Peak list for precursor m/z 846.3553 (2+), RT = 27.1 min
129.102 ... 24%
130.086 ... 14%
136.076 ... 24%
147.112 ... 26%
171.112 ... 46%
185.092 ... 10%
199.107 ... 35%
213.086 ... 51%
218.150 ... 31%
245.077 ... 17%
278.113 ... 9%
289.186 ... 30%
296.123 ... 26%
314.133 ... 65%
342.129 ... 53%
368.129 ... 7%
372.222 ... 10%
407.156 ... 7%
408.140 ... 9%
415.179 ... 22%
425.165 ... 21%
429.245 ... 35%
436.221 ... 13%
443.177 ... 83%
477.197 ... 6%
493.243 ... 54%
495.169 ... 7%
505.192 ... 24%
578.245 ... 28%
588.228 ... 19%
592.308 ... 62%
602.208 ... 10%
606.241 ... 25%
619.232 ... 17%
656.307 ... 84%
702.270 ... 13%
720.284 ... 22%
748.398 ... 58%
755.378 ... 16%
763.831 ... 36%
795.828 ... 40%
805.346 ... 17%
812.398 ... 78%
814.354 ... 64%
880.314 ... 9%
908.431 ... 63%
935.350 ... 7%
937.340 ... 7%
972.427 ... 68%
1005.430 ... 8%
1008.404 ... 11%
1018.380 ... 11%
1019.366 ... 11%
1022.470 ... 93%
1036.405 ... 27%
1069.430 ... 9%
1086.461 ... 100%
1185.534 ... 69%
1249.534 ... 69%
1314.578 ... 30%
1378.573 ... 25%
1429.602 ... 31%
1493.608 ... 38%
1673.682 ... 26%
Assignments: y1-H2O (129.102), y1-NH3 (130.086), immonium Y (136.076), y1 (147.112), a2 (171.112), int. PD-CO (185.092), b2 (199.107), int. PD (213.086), y2 (218.150), int. DE (245.077), int. YN (278.113), y3 (289.186), b3-H2O (296.123), b3 (314.133), int. PDE (342.129), int. YGM[+15.9949] (368.129), y4-CH4SO (372.222), int. EYN (407.156), int. DEY (408.140), a4 (415.179), b4-H2O (425.165), y5-CH4SO (429.245), y4 (436.221), b4 (443.177), y5 (493.243), int. YNC[+57.0215]G (495.169), int. PDEY (505.192), a5 (578.245), b5-H2O (588.228), y6-CH4SO (592.308), b5 (606.241), int. PDEYN (619.232), y6 (656.307), b6-H2O (702.270), b6 (720.284), y8-CH4SO (748.398), y7 (755.378), y14-CH4SO^2 (763.831), y14^2 (795.828), y8 (812.398), prec-CH4SO^2 (814.354), b7 (880.314), y9-CH4SO (908.431), b8 (937.340), y9 (972.427), a9 (1008.404), b9-NH3 (1019.366), y10-CH4SO (1022.470), b9 (1036.405), y10 (1086.461), y11-CH4SO (1185.534), y11 (1249.534), y12-CH4SO (1314.578), y12 (1378.573), y13-CH4SO (1429.602), y13 (1493.608)
First choice: TPDEYNC[+57.0215]GVYGM[+15.9949]AAK
Posterior probability: 0.99
Runners-up: none close
Modifications: carbamidomethylation on C7 and oxidation on M12
Formula: C71H106N18O26S2
Calculated monoisotopic mass: 1690.6967 Da
Mass error: -0.4 ppm
Backbone bonds with an ion: 14 of 14
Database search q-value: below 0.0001

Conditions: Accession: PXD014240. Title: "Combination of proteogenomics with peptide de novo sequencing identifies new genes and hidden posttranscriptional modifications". Sampled organism(s): Sordaria macrospora. Recorded for this sample: strain: R19027 (wild type); genotype: wild type; genome: PRJNA391581; material: mycelium; time: 7 days; medium: BMM liquid medium; method: trypsin digestion, pH 8. Proteins were digested with trypsin.